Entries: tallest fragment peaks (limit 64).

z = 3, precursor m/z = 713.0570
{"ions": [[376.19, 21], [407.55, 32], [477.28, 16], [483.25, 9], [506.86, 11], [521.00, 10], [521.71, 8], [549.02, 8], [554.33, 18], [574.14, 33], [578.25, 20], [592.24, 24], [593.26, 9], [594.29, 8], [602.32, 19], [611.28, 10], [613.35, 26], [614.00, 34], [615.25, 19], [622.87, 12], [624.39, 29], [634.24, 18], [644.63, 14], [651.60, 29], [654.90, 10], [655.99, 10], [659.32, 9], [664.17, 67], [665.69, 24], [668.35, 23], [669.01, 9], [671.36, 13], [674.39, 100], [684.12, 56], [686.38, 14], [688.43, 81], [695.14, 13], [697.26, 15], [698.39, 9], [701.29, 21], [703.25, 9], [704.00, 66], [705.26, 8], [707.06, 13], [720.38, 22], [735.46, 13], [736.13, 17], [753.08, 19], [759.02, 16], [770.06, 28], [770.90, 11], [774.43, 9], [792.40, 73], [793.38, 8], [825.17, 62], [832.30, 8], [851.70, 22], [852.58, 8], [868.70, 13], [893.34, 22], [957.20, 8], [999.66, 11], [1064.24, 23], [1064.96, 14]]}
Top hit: [TMT6plex]-RLSEQLAHT[Phospho]PTAFK[TMT6plex] (0.70) or [TMT6plex]-RLS[Phospho]EQLAHTPTAFK[TMT6plex] (0.30)
Protein's organism: Homo sapiens
Neutral mass: 2136.149 Da
Annotation for the leading candidate: 792.40 is y5, 624.39 is b9-H3PO4++, 376.19 is y1, 759.02 is b12-H3PO4++, 774.43 is y5-H2O, 793.38 is y5 M+1

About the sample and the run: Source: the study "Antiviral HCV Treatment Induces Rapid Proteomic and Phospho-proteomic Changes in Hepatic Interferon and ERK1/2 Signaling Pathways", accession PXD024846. Biological source: Homo sapiens. Experimental condition: material: liver biopsy; clinical group: chronic hepatitis C virus infection; treatment: before and after direct-acting antiviral therapy mixed in TMT plex. Acquisition instrument: Orbitrap Fusion. Low-resolution MS/MS; allow 0.5 m/z on fragment masses.